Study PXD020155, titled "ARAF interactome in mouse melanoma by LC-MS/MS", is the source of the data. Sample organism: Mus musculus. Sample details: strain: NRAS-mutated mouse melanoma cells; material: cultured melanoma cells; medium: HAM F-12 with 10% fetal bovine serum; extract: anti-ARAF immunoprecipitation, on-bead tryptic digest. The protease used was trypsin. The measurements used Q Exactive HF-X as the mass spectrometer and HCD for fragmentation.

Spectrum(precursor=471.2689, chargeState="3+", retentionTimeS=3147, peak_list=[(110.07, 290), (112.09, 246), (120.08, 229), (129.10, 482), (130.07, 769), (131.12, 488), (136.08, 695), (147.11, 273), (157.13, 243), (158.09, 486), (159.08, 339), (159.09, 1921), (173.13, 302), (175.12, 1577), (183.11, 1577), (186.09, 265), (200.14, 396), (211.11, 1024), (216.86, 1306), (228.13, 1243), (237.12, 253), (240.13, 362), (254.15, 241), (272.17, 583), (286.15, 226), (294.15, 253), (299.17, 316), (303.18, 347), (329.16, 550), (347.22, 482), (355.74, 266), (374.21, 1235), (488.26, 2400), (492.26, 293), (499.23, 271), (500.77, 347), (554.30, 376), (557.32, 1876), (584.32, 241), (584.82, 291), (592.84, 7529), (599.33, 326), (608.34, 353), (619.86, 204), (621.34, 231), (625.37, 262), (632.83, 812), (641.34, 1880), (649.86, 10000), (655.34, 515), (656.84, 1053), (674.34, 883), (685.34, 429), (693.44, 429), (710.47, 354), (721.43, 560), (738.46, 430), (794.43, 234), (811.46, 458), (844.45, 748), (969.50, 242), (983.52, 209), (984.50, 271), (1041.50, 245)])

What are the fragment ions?
175.12 (y1) | 303.18 (y2) | 374.21 (y3) | 488.26 (y4) | 674.34 (y5) | 844.45 (y7) | 500.77 (y8^2) | 557.32 (y9^2) | 592.84 (y10^2) | 649.86 (y11^2) | 228.13 (b2) | 299.17 (b3) | 738.46 (b7) | 158.09 (y1-17) | 286.15 (y2-17) | 329.16 (y5-17^2) | 983.52 (y8-17) | 492.26 (y8-17^2) | 584.32 (y10-17^2) | 641.34 (y11-17^2) | 211.11 (b2-17) | 721.43 (b7-17) | 200.14 (a2) | 710.47 (a7) | 186.09 (internal NA) | 112.09 (immonium R-17) | 159.09 (immonium W)

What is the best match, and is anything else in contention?
LNALRGLWNAQR
ID confidence: 99%